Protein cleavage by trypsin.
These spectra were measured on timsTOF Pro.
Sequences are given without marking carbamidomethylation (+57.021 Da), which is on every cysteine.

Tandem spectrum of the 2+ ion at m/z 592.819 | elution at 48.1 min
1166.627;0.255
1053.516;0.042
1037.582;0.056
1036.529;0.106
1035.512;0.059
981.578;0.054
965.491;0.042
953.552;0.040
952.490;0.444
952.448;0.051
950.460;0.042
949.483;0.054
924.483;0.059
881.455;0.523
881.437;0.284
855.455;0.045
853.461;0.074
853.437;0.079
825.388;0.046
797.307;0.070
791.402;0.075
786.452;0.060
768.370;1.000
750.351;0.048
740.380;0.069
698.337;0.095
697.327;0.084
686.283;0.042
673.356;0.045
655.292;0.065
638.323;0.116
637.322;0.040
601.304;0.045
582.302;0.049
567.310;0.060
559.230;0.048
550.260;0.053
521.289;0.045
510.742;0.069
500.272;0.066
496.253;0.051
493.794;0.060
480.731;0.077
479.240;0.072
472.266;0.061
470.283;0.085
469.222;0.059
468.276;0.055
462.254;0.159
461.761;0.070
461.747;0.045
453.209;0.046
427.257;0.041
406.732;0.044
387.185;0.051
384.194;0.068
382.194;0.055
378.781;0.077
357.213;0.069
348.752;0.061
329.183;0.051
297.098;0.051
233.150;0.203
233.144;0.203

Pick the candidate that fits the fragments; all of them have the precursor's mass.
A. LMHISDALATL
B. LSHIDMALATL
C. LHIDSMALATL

Choice A, LMHISDALATL. Matches (b and y ions) = 7 for A, 5 for B and 5 for C.

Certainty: confident, 99%
Peak annotations: 233.150 y2, 357.213 int. ALAT, 382.194 b3, 387.185 int. ISDA, 453.209 int. HISD, 461.747 y9-H2O++, 469.222 int. MHIS, 582.302 b5, 697.327 b6, 740.380 a7, 750.351 b7-H2O, 768.370 b7, 853.461 a8, 881.455 b8, 952.490 b9, 1035.512 b10-H2O